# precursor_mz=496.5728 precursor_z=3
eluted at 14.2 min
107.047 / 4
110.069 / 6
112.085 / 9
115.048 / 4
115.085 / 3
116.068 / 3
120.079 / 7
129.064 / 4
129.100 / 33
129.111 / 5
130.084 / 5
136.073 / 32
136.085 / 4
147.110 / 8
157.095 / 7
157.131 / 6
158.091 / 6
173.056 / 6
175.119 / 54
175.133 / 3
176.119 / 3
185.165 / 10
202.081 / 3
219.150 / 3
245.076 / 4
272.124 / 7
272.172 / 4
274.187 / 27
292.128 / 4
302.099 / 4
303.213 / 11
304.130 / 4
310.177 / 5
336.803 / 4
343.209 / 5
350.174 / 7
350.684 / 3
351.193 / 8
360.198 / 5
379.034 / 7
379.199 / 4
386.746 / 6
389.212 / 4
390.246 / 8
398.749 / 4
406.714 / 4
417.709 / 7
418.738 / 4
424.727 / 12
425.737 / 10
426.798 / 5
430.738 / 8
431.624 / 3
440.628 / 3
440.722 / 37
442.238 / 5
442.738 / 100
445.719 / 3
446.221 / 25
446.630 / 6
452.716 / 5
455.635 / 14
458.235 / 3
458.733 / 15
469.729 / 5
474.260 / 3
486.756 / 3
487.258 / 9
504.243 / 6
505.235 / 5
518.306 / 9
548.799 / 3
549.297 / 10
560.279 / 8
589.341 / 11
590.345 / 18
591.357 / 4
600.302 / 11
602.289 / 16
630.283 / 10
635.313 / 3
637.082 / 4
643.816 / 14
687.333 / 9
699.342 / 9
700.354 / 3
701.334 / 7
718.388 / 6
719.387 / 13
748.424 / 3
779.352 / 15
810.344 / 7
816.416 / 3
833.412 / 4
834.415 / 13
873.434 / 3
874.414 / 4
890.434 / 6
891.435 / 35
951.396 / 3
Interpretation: GGSSCLRQPPSQDR (confidence 99%)
Modifications: none; Elemental formula: C58H98N22O22S; Cleavages seen: 8 of 13; Protein: CUGBP Elav-like family member 4 (CELF4, Q9BZC1); Location: 139-152; Species: Homo sapiens; Precursor neutral mass: 1486.697 Da
Peak assignments:
- 175.12: y(1) +R
- 505.24: y(4) +SQD
- 602.29: y(5) +P
- 699.34: y(6) +P
- 350.17: y(6)++
- 548.80: y(9)++ +LRQ
- 600.30: y(10)++ +C
- 643.82: y(11)++ +S
- 687.33: y(12)++ +S
- 115.05: b(2) +GG
- 202.08: b(3) +S
- 158.09: y(1)-NH3

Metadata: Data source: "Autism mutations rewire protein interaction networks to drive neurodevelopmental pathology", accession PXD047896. Origin (species): Homo sapiens. Recorded for this sample: method: Orbitrap Fusion Lumos, label-free. Protease for the digest: trypsin. Fragmentation = HCD.